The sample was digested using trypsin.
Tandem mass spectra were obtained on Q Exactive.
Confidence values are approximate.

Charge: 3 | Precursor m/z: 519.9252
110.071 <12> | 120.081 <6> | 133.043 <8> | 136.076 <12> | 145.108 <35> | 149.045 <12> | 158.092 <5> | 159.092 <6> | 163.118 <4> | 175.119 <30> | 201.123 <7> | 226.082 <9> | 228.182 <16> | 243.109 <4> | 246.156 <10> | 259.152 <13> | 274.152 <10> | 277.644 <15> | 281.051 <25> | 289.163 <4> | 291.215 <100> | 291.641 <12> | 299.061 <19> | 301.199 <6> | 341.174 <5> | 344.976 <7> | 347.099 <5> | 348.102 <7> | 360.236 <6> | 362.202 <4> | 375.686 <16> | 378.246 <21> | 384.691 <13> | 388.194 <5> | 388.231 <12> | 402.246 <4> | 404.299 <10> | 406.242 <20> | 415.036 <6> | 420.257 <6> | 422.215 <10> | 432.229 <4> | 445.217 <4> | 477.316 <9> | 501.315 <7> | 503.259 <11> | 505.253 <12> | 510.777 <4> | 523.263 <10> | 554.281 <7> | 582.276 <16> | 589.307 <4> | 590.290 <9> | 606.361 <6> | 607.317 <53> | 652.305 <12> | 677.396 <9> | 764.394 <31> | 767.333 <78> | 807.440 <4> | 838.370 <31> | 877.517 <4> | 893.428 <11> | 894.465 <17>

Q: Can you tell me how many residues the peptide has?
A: Number of residues: 11.

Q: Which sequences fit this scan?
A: [+144.1021]-NYTEDAISNDK[+144.1021] (near certain, 99%)

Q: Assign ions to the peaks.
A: 136.076 imm. Y; 145.108 intact tag; 201.123 int IS; 259.152 b1; 291.215 y1; 388.231 y2-H2O; 406.242 y2; 422.215 b2; 503.259 y3-NH3; 505.253 b3-H2O; 523.263 b3; 589.307 y4-H2O; 590.290 y4-NH3; 607.317 y4; 652.305 b4; 767.333 b5; 838.370 b6

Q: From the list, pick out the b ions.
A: b1, b2, b3, b4, b5 and b6.

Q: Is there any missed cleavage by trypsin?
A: None present.

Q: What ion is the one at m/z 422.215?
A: The peak at m/z 422.215 belongs to b2, i.e. the first 2 residues (NY), charge 1+.

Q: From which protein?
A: Proteasome subunit alpha type-8 (Psma8, Q9CWH6), residues 177 to 187.